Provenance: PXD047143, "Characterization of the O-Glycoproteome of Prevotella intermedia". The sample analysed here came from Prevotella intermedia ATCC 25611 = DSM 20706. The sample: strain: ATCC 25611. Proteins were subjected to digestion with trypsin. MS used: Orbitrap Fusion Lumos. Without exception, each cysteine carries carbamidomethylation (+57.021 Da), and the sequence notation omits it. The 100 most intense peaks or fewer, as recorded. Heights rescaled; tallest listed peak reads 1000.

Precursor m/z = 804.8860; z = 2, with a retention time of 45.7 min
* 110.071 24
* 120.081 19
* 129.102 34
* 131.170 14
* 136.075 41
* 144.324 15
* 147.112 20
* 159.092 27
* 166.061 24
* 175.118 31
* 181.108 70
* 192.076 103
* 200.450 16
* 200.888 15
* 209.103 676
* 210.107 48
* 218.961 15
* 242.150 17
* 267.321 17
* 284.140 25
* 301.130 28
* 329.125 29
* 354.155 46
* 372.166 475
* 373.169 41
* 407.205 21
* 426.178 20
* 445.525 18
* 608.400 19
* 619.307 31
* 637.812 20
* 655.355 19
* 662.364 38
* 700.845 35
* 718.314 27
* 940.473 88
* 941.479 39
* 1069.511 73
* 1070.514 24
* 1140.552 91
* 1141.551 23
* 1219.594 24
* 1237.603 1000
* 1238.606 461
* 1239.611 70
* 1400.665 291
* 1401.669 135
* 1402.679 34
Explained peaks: 175.12 [y1+]; 407.21 [y3+]; 662.36 [y6+]; 940.47 [y8+]; 1069.51 [y9+]; 1140.55 [y10+]; 1237.60 [y11+]; 619.31 [y11++]; 1400.67 [y12+]; 209.10 [b2+]; 372.17 [b3+]; 1219.59 [y11-H2O+]; 354.16 [b3-H2O+]; 181.11 [a2+]; 301.13 [int HY]; 110.07 [immonium H]; 120.08 [immonium F]; 136.08 [immonium Y]; 210.11 [b2+ isotope]; 373.17 [b3+ isotope]; 941.48 [y8+ isotope]; 1070.51 [y9+ isotope]; 1141.55 [y10+ isotope]; 1238.61 [y11+ isotope]; 1239.61 [y11+ 2nd isotope]; 1401.67 [y12+ isotope]; 1402.68 [y12+ 2nd isotope]
Sequence: AHYPAEFMAALMTR (confidence 99%)
Calculated mass: 1607.7589 Da
Mass error: -0.9 ppm
Share of listed intensity explained: 88%
Backbone bonds with an ion: 8 of 13
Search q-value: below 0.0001
Neutral mass: 1607.757 Da
Order not shown by the fragments: A1-H2, F7-M8, A9-L11, M12-T13